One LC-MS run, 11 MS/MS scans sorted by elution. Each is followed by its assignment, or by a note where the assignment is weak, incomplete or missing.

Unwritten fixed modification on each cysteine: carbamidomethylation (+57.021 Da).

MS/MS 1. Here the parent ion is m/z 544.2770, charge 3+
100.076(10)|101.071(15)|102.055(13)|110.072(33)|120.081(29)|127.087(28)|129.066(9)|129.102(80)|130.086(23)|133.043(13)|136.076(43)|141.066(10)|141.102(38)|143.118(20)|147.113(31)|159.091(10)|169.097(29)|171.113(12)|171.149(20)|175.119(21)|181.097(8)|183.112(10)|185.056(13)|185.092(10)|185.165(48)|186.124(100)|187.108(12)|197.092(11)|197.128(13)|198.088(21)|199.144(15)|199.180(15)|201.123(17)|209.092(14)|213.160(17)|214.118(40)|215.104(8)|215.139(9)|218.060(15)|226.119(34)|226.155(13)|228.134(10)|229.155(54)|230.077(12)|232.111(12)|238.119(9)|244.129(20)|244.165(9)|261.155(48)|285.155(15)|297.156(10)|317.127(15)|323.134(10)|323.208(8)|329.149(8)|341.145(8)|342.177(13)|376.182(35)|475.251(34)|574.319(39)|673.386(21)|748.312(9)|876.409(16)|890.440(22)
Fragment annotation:
| m/z | ion |
|---|---|
| 186.12 | a2 |
| 129.10 | y1-H2O |
| 261.16 | y2 |
| 214.12 | b2 |
| 574.32 | y5 |
| 376.18 | y3 |
| 475.25 | y4 |
| 147.11 | y1 |
| 130.09 | y1-NH3 |
| 890.44 | y8 |
| 673.39 | y6 |
| 244.13 | y2-NH3 |
| 285.16 | b3 |
| 317.13 | int. GCV |
| 133.04 | C(cam) immonium |
| 342.18 | b4 |
| 197.09 | b2-NH3 |
| 228.13 | int. VAG |
Candidate sequences:
* NVAGIGGTAGCVVVDNK 99%
PTMs: only the fixed ones; Calculated mass: 1629.8145 Da; Backbone bonds with an ion: 10 of 16; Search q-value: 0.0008; Residues whose order the peaks leave open: N1-V2, I5-A9, G10-C11

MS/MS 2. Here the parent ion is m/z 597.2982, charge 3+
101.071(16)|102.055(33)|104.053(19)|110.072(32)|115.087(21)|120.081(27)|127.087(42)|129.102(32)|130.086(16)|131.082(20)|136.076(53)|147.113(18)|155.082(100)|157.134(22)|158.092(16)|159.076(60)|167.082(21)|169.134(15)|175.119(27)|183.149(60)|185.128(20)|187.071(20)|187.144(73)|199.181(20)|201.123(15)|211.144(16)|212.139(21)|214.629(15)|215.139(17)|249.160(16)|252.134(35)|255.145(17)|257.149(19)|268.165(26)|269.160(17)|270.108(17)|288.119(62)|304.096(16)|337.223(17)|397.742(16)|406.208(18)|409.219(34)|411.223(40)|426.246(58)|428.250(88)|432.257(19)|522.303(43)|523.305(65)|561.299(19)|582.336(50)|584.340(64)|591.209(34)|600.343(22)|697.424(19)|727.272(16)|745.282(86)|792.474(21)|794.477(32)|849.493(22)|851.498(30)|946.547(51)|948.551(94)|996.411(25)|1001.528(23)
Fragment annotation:
| m/z | ion |
|---|---|
| 745.28 | b8 |
| 288.12 | b3 |
| 159.08 | b2 |
| 426.25 | y4 |
| 946.55 | y10 |
| 582.34 | y6 |
| 522.30 | y11++ |
| 252.13 | int. PGP |
| 591.21 | b6 |
| 409.22 | y4-NH3 |
| 102.06 | E immonium |
| 175.12 | y1 |
| 268.17 | int. GPI |
| 996.41 | b11 |
| 849.49 | y9 |
| 792.47 | y8 |
| 131.08 | a2 |
| 104.05 | M immonium |
| 406.21 | int. PGPPG |
| 255.15 | y2-NH3 |
| 270.11 | b3-H2O |
| 727.27 | b8-H2O |
| 158.09 | y1-NH3 |
| 304.10 | int. MGD |
Candidate sequences:
* TGEMGDPGPPGPIGVPGPR via the M+2 peak 99%
PTMs: none; Calculated mass: 1786.8672 Da; Backbone bonds with an ion: 10 of 18; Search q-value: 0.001; Residues whose order the peaks leave open: T1-G2, M4-D6, P7-G8, P12-I13, G14-V15, P16-P18

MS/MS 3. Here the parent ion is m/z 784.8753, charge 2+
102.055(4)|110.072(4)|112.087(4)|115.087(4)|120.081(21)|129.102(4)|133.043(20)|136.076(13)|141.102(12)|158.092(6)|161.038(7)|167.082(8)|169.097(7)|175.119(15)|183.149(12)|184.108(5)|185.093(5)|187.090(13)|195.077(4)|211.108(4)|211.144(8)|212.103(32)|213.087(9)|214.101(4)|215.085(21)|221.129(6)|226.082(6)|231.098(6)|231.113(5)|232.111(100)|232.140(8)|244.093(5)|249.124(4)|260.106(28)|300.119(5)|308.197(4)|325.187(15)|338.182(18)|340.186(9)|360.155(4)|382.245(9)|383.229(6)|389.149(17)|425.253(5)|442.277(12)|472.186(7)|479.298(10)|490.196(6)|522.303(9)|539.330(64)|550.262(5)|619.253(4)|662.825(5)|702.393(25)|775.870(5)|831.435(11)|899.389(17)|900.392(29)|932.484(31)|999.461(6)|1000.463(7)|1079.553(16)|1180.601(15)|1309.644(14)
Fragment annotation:
| m/z | ion |
|---|---|
| 232.11 | a2 |
| 539.33 | y5 |
| 932.48 | y8 |
| 260.11 | b2 |
| 702.39 | y6 |
| 120.08 | F immonium |
| 133.04 | a1 |
| 389.15 | b3 |
| 1079.55 | y9 |
| 1180.60 | y10 |
| 175.12 | y1 |
| 1309.64 | y11 |
| 136.08 | Y immonium |
| 442.28 | y4 |
| 183.15 | int. PL-CO |
| 831.44 | y7 |
| 522.30 | y5-NH3 |
| 213.09 | int. ET-H2O |
| 232.14 | y2 |
| 211.14 | int. PL |
| 472.19 | b4-H2O |
| 490.20 | b4 |
| 231.10 | int. ET |
| 158.09 | y1-NH3 |
| 221.13 | int. TF-CO |
| 775.87 | precursor-H2O++ |
| 425.25 | y4-NH3 |
| 231.11 | int. TF-H2O |
| 102.06 | E immonium |
| 249.12 | int. TF |
| 619.25 | b5-H2O |
| 112.09 | R-NH3 immonium |
| 308.20 | int. PPL |
Candidate sequences:
* CVETFTEYPPLGR 99%
PTMs: only the fixed ones; Calculated mass: 1567.7341 Da; Backbone bonds with an ion: 10 of 12; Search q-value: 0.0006; Residues whose order the peaks leave open: C1-V2, P10-L11

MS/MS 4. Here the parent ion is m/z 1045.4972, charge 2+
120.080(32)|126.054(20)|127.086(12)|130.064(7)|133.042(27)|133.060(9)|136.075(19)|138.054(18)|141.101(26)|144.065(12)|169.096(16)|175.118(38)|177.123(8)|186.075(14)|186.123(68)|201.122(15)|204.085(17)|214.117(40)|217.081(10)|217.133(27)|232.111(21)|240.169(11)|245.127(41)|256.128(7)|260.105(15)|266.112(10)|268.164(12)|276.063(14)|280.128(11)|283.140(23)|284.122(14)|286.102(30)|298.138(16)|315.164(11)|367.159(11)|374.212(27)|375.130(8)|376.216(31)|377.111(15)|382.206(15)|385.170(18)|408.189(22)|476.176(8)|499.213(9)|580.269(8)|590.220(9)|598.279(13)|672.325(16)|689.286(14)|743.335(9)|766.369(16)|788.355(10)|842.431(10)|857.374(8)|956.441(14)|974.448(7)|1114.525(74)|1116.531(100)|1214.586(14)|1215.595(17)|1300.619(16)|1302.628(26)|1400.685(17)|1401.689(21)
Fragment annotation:
| m/z | ion |
|---|---|
| 1114.53 | y9 |
| 186.12 | a2 |
| 214.12 | b2 |
| 175.12 | y1 |
| 120.08 | F immonium |
| 133.04 | C(cam) immonium |
| 374.21 | y3 |
| 408.19 | int. PFY |
| 136.08 | Y immonium |
| 298.14 | b3-NH3 |
| 1300.62 | y11 |
| 377.11 | int. TDC |
| 956.44 | b9-H2O |
| 689.29 | b6 |
| 315.16 | b3 |
| 788.36 | b7 |
| 590.22 | b5 |
| 476.18 | int. VTDC |
| 857.37 | b8-H2O |
| 375.13 | int. DCV |
| 974.45 | b9 |
Candidate sequences:
* NVTDCVVSVPFYFADAQR via the M+2 peak 90%
PTMs: only the fixed ones; Calculated mass: 2086.9782 Da; Backbone bonds with an ion: 8 of 17; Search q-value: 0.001; Residues whose order the peaks leave open: N1-V2, D4-C5, S8-V9, P10-D15, A16-Q17

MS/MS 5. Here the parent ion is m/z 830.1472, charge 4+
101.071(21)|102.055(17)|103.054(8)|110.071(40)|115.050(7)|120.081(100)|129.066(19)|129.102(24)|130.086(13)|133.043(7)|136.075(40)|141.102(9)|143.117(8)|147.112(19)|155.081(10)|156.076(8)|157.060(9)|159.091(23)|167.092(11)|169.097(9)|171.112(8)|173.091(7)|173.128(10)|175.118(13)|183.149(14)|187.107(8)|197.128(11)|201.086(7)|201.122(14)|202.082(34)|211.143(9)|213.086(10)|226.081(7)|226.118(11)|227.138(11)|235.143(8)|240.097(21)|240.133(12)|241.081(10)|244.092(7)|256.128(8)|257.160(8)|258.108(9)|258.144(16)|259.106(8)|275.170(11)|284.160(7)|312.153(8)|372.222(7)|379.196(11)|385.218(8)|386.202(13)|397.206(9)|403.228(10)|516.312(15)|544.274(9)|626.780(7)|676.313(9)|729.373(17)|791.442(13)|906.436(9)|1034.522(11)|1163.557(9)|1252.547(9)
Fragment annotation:
| m/z | ion |
|---|---|
| 120.08 | F immonium |
| 136.08 | Y immonium |
| 110.07 | H immonium |
| 202.08 | b2 |
| 129.10 | y1-H2O |
| 240.10 | int. EQ-H2O |
| 101.07 | Q immonium |
| 147.11 | y1 |
| 102.06 | E immonium |
| 258.14 | y2-NH3 |
| 516.31 | y4 |
| 201.12 | int. TV |
| 130.09 | y1-NH3 |
| 791.44 | y6 |
| 386.20 | y3-NH3 |
| 275.17 | y2 |
| 1034.52 | y8 |
| 213.09 | int. PD |
| 403.23 | y3 |
| 173.13 | int. TV-CO |
| 155.08 | int. AT-H2O |
| 676.31 | b13-H2O++ |
| 258.11 | int. EQ |
| 1252.55 | b12-H2O |
| 1163.56 | y9 |
| 257.16 | y2-H2O |
| 385.22 | y3-H2O |
| 143.12 | int. VA-CO |
| 171.11 | int. VA |
| 312.15 | int. PDV |
| 173.09 | int. AT |
| 201.09 | int. AE |
| 226.08 | int. EN-H2O |
| 244.09 | int. EN |
| 626.78 | b12-H2O++ |
Candidate sequences:
* SNVDYAHPDVATVVAEQEDLENEFQLQQK via the M+1 peak 90%
PTMs: none; Calculated mass: 3315.5531 Da; Backbone bonds with an ion: 8 of 28; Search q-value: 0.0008; Residues whose order the peaks leave open: S1-N2, V3-L20, N22-E23, F24-Q25

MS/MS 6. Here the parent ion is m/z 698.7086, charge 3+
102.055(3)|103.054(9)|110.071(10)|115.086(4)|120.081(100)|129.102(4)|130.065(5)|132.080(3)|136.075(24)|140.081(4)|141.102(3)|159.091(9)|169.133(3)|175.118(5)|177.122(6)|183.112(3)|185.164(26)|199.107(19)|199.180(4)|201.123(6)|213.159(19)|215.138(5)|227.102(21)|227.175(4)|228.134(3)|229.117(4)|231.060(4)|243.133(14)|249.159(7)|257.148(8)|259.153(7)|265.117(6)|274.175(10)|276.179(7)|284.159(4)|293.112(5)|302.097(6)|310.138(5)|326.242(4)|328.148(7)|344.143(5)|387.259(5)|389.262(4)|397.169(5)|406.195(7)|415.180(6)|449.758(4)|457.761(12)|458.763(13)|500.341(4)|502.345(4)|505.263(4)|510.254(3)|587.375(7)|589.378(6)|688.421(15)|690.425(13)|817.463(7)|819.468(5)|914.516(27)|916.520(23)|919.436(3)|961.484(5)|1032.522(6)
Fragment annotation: none
Candidate sequences: not identified

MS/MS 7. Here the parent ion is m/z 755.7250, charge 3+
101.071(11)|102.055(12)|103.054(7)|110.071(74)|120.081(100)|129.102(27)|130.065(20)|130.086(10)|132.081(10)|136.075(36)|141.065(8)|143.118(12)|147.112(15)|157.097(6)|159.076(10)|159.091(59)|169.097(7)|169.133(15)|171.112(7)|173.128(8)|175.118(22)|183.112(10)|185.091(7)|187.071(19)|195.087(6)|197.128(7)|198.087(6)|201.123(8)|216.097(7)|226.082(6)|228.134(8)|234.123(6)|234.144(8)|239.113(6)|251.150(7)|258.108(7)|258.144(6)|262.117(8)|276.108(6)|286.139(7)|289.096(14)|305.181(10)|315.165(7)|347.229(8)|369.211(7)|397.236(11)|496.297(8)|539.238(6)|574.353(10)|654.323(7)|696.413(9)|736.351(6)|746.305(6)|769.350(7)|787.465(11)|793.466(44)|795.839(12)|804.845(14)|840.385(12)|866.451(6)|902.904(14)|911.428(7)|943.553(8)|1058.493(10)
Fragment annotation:
| m/z | ion |
|---|---|
| 120.08 | F immonium |
| 110.07 | H immonium |
| 793.47 | y7 |
| 175.12 | y1 |
| 289.10 | b3 |
| 102.06 | E immonium |
| 397.24 | y7++ |
| 101.07 | Q immonium |
| 696.41 | y6 |
| 496.30 | y4 |
| 369.21 | int. PSIA |
| 736.35 | b13++ |
| 539.24 | b5 |
| 866.45 | b8 |
Candidate sequences:
* CGALHTLLSEQNFPSIAIHR via the M+1 peak 90%
PTMs: only the fixed ones; Calculated mass: 2263.1532 Da; Backbone bonds with an ion: 7 of 19; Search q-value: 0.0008; Residues whose order the peaks leave open: C1-A3, L4-H5, T6-L8, S9-F13, S15-I16, A17-H19

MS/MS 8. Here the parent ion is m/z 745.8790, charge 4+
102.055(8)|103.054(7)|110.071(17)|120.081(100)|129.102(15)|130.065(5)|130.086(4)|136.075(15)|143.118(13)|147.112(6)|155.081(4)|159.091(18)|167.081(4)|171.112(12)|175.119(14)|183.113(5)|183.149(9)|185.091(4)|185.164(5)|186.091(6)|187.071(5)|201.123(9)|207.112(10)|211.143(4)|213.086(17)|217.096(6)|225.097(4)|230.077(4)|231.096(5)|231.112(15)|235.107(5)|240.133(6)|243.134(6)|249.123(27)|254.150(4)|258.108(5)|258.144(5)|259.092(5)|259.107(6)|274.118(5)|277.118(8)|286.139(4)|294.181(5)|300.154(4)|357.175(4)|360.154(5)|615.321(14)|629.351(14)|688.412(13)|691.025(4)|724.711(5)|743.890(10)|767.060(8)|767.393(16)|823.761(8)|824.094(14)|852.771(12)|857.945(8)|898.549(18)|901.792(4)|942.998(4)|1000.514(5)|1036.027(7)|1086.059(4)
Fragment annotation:
| m/z | ion |
|---|---|
| 120.08 | F immonium |
| 249.12 | a2 |
| 767.39 | y22+++ isotope |
| 615.32 | y12++ |
| 824.09 | y24+++ isotope |
| 175.12 | y1 |
| 852.77 | y25+++ |
| 743.89 | y14++ |
| 823.76 | y24+++ |
| 857.95 | y16++ |
| 102.06 | a1 |
| 277.12 | b2 |
| 767.06 | y22+++ |
| 1036.03 | y20++ |
| 259.11 | b2-H2O |
| 240.13 | int. SGL-H2O |
| 258.14 | int. SGL |
| 1000.51 | y19++ |
| 258.11 | int. ADA |
| 300.15 | int. GLE |
| 943.00 | y18++ |
| 691.03 | y20+++ |
| 286.14 | int. VAD |
| 901.79 | y26+++ |
| 357.18 | int. VADA |
Candidate sequences:
* EFFSGLEVADAVIDKEPGGRPSGEAFVR via the M+1 peak 90%
PTMs: none; Calculated mass: 2978.4774 Da; Backbone bonds with an ion: 11 of 27; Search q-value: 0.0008; Residues whose order the peaks leave open: E1-F2, G5-L6, E7-V8, A11-V12, I13-D14, K15-E16, P17-V27

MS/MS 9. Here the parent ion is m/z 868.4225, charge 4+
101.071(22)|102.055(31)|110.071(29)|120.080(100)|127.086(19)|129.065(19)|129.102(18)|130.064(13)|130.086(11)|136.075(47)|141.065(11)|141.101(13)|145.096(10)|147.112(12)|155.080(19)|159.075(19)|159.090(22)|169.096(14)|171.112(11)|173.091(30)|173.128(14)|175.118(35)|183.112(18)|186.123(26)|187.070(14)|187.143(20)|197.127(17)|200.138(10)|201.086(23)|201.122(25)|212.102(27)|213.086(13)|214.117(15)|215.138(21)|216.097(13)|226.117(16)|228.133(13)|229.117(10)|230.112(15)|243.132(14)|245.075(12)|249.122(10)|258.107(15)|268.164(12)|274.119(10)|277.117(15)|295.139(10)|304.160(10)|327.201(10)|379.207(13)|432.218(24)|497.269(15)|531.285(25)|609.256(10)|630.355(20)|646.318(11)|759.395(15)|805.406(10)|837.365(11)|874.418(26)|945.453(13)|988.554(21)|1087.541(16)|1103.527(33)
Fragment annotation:
| m/z | ion |
|---|---|
| 120.08 | F immonium |
| 175.12 | y1 |
| 1103.53 | y10 |
| 102.06 | E immonium |
| 173.09 | b2 |
| 212.10 | b3-H2O |
| 874.42 | y7 |
| 531.29 | y4 |
| 432.22 | y3 |
| 101.07 | Q immonium |
| 630.36 | y5 |
| 155.08 | b2-H2O |
| 1087.54 | b12-H2O |
| 230.11 | b3 |
| 759.40 | y6 |
| 258.11 | int. EGA |
| 497.27 | b6-H2O |
| 945.45 | y8 |
| 646.32 | b7 |
| 145.10 | a2 |
| 327.20 | int. VVQ |
| 304.16 | y2 |
Candidate sequences:
* ATGATLMSSLATLEGAEAFESSQLGTADEVVQER via the M+1 peak 90%
PTMs: none; Calculated mass: 3468.6566 Da; Backbone bonds with an ion: 12 of 33; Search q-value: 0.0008; Residues whose order the peaks leave open: A1-T2, A4-M7, S8-L24, G25-T26

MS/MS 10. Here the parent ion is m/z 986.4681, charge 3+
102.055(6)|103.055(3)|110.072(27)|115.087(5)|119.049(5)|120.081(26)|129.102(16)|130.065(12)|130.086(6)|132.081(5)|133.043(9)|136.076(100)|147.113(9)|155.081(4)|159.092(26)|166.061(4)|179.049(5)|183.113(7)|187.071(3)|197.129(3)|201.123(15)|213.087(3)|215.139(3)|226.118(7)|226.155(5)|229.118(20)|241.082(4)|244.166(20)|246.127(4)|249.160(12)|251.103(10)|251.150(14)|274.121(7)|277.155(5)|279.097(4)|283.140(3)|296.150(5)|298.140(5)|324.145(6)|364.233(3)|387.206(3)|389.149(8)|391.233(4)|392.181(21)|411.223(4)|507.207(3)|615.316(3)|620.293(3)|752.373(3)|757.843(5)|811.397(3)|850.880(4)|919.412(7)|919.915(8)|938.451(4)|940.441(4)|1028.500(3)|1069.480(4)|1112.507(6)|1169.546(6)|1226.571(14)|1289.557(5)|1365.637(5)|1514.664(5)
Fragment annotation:
| m/z | ion |
|---|---|
| 136.08 | Y immonium |
| 110.07 | H immonium |
| 159.09 | W immonium |
| 120.08 | F immonium |
| 392.18 | b3 |
| 244.17 | y2 |
| 229.12 | b2 |
| 129.10 | y1-H2O |
| 201.12 | a2 |
| 251.15 | int. IH |
| 1226.57 | y20++ |
| 249.16 | int. YL-CO |
| 251.10 | int. DY-CO |
| 133.04 | C(cam) immonium |
| 147.11 | y1 |
| 919.92 | y15++ isotope |
| 389.15 | int. DLC |
| 274.12 | int. LC |
| 226.12 | int. PQ |
| 919.41 | y15++ |
| 130.09 | y1-NH3 |
| 1112.51 | y18++ |
| 324.15 | int. HW |
| 102.06 | E immonium |
| 1514.66 | y13 |
| 296.15 | int. HW-CO |
| 1289.56 | y11 |
| 226.16 | y2-H2O |
| 757.84 | y13++ |
| 277.16 | int. YL |
| 850.88 | y14++ |
| 391.23 | y3 |
| 1069.48 | y9 |
| 279.10 | int. DY |
| 246.13 | int. LC-CO |
| 940.44 | y8 |
| 283.14 | int. PQG |
| 507.21 | int. DYLD |
| 387.21 | int. LCL |
| 811.40 | y7 |
| 620.29 | b5 |
| 187.07 | int. GE |
| 364.23 | int. LIH |
Candidate sequences:
* LDYLDLCLIHWPQGYEESGEFFPK via the M+1 peak 99%
PTMs: only the fixed ones; Calculated mass: 2955.3789 Da; Backbone bonds with an ion: 15 of 23; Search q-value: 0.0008; Residues whose order the peaks leave open: L1-D2, C7-I9, P12-Q13, G14-Y15, S18-F21

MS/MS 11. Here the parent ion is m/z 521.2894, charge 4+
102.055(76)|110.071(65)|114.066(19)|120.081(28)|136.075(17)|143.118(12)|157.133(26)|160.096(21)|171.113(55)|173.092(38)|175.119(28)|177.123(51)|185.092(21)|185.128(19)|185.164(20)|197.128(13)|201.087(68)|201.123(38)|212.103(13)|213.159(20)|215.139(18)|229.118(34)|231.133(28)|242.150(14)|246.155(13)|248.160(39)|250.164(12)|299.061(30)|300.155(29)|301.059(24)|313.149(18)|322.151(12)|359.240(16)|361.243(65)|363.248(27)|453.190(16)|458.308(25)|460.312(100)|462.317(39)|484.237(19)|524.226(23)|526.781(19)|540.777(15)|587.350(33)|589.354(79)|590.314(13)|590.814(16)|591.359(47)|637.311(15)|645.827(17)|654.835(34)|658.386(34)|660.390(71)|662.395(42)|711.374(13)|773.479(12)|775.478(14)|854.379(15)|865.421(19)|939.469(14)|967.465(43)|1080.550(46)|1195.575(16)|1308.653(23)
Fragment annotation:
| m/z | ion |
|---|---|
| 102.06 | E immonium |
| 110.07 | H immonium |
| 171.11 | b2 |
| 1080.55 | b11 |
| 967.47 | b10 |
| 658.39 | y6 |
| 654.84 | b13++ |
| 587.35 | y5 |
| 300.16 | int. TTP |
| 175.12 | y1 |
| 458.31 | y4 |
| 1308.65 | b13 |
| 524.23 | int. PSHMA |
| 484.24 | b10++ |
| 645.83 | b13-H2O++ |
| 453.19 | int. PSHM |
| 359.24 | y3 |
| 590.81 | b12++ isotope |
| 540.78 | b11++ |
| 637.31 | int. PSHMAL |
| 242.15 | b3 |
| 939.47 | a10 |
| 590.31 | b12++ |
| 711.37 | b14++ |
| 246.16 | y2 |
| 143.12 | a2 |
| 322.15 | int. PSH |
Candidate sequences:
* IGATTPSHMALVEIAEVLAR via the M+3 peak 99%
PTMs: none; Calculated mass: 2078.1194 Da; Backbone bonds with an ion: 12 of 19; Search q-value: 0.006; Residues whose order the peaks leave open: I1-G2, T4-A10

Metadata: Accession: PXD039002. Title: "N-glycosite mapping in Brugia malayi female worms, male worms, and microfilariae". The analysed material came from Brugia malayi. Sample details: material: microfilariae; time: microfilariae; treatment: PNGase F deglycosylation in 18O water; extract: total tryptic peptides (no enrichment). enzyme=trypsin. Instrument and fragmentation method: Q Exactive, HCD.